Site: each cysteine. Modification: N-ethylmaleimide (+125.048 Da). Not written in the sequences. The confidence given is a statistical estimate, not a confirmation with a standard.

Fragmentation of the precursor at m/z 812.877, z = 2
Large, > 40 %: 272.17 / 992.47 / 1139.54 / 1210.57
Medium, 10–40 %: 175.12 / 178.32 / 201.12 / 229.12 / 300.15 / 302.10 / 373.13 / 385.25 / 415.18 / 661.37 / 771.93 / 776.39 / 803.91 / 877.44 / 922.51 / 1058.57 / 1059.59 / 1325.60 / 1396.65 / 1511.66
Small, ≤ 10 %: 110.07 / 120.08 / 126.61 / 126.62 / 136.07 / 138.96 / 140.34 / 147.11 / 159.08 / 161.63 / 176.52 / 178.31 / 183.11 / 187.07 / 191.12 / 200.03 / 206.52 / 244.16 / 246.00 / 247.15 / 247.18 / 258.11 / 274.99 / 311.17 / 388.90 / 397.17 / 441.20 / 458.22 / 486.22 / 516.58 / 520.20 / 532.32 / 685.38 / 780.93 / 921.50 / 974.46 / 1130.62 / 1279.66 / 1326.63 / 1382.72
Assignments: [(120.08, "imm(F)"), (159.08, "internal-DA-28"), (175.12, "y1"), (187.07, "internal-DA"), (201.12, "a2"), (229.12, "b2"), (258.11, "internal-ADA"), (272.17, "y2"), (300.15, "b3"), (302.10, "internal-DAD"), (373.13, "internal-DADA"), (385.25, "y3"), (397.17, "b4-18"), (415.18, "b4"), (458.22, "a5"), (486.22, "b5"), (532.32, "y4"), (661.37, "y5"), (776.39, "y6"), (877.44, "y7"), (974.46, "y8-18"), (992.47, "y8"), (1139.54, "y9"), (1210.57, "y10"), (1325.60, "y11"), (1396.65, "y12"), (1511.66, "y13")]
Sequences that fit:
1. IDADAFDTDEFIPR 99%
Formula: C72H105N17O26; Share of listed intensity explained: 72%; Measured neutral mass: 1623.739 Da

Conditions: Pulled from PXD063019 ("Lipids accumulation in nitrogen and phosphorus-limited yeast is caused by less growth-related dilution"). The study's record names Yarrowia lipolytica and Rhodotorula toruloides. The sample: strain: IFO0880; material: cells; method: label-free data-dependent acquisition, Orbitrap Fusion Lumos. Digestion protease: trypsin. Fragmentation method: HCD.